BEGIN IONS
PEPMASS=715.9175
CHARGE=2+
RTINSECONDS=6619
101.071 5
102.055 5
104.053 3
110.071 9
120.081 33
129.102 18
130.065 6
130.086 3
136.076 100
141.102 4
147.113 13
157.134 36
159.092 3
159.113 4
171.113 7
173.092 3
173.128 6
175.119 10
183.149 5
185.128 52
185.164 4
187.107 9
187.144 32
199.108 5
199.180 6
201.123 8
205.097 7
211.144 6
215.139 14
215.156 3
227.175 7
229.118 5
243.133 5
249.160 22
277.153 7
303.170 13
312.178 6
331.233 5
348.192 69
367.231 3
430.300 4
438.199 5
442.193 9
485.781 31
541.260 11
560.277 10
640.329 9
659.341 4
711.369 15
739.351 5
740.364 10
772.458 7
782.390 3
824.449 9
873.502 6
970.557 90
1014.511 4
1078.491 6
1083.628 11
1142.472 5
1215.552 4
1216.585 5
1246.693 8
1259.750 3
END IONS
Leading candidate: AIYLPTNEVVAIK [very strong, 99%]
Mass error: +1.7 ppm
Share of listed intensity explained: 66%
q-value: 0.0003
Peak identities: 102.06 [E immonium] | 129.10 [y1-H2O] | 130.09 [y1-NH3] | 136.08 [Y immonium] | 147.11 [y1] | 157.13 [a2] | 171.11 [int(VA)] | 183.15 [int(LP-CO)] | 185.13 [b2] | 199.11 [int(PT)] | 201.12 [int(EV-CO)] | 211.14 [int(LP)] | 229.12 [int(EV)] | 249.16 [int(IY-CO)] | 277.15 [int(IY)] | 331.23 [y3] | 348.19 [b3] | 430.30 [y4] | 442.19 [int(PTNE)] | 485.78 [y9^2+] | 541.26 [int(PTNEV)] | 640.33 [int(PTNEVV)] | 772.46 [y7] | 873.50 [y8] | 970.56 [y9] | 1083.63 [y10] | 1246.69 [y11]

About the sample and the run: In terms of species, the sample is from Arabidopsis thaliana. Conditions of this sample: material: seedlings; time: 8 days growth, 6 h biotin labelling; medium: liquid medium; extract: streptavidin-purified biotinylated proteins, on-bead trypsin digest. Protease for the digest: trypsin. The measurements were made on Q Exactive Plus.